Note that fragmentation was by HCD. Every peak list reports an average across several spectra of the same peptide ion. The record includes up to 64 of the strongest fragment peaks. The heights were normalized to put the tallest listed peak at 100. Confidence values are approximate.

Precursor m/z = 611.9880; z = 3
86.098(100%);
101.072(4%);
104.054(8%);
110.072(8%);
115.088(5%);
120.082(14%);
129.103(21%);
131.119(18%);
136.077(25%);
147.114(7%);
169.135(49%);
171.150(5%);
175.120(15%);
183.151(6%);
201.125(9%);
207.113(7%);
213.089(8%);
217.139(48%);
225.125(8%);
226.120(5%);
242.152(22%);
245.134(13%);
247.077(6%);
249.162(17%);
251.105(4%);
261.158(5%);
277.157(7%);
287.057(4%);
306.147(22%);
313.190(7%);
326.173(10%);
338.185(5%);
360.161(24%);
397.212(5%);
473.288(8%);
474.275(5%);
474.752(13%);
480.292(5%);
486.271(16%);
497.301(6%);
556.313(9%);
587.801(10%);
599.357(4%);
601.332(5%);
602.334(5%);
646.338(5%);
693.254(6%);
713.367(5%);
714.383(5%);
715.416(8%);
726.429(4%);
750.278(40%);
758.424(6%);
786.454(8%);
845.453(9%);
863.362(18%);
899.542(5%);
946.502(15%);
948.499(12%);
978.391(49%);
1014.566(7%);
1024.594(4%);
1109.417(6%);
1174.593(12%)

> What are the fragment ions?
147.114 y_1 +K
261.158 y_2 +N
486.271 y_4 +PQ
599.357 y_5 +I
714.383 y_6 +D
948.499 y_8 +PH
474.752 y_8(2+)
1174.593 y_10 +PE
587.801 y_10(2+)
242.152 b_2 +LQ
313.190 b_3 +A
129.103 y_1-H2O
225.125 b_2-NH3
306.147 internal-AYA
326.173 internal-DIP
86.098 immonium L/I
101.072 immonium Q
110.072 immonium H
136.077 immonium Y

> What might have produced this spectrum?
#1 LQAYALPEPHDIPQNK (99%)

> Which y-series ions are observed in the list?
y1, y2, y4, y5, y6, y8 and y10.